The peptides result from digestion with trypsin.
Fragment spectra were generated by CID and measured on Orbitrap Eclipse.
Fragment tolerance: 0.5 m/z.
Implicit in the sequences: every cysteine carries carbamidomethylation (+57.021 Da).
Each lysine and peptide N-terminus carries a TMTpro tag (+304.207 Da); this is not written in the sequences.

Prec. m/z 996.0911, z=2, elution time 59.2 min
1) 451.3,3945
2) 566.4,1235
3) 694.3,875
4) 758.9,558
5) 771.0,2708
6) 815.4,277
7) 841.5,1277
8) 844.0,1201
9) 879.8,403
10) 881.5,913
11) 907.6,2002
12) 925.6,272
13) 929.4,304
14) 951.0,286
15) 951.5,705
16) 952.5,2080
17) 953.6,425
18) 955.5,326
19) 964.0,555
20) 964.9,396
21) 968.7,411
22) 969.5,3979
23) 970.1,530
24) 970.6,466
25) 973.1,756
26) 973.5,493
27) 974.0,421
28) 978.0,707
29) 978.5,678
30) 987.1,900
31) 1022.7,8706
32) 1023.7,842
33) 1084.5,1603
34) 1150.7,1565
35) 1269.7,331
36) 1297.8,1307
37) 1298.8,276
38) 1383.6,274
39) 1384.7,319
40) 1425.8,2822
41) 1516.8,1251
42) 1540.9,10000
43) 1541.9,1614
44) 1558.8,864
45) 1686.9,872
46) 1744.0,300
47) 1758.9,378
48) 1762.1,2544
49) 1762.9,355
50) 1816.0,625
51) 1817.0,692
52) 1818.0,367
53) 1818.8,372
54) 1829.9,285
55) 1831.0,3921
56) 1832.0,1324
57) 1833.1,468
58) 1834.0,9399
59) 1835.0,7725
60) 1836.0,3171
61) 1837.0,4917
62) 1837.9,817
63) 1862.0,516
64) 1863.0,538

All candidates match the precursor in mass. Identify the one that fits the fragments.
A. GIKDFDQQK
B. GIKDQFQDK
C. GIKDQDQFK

Choice B, GIKDQFQDK. b and y ions that find a matching peak: 10 for A, 16 for B and 12 for C.

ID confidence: 99%
Peak identities: y1 451.3 | y2 566.4 | y3 694.3 | y4 841.5 | y5 969.5 | y6 1084.5 | y7 1516.8 | y7++ 758.9 | y8++ 815.4 | b3 907.6 | b4 1022.7 | b5 1150.7 | b6 1297.8 | b7 1425.8 | b8 1540.9 | b8++ 771.0 | y5-H2O 951.5 | y5-NH3 952.5 | a6 1269.7 | precursor-H2O++ 987.1 | y5-NH3 isotope 953.6 | b4 isotope 1023.7 | b6 isotope 1298.8 | b8 isotope 1541.9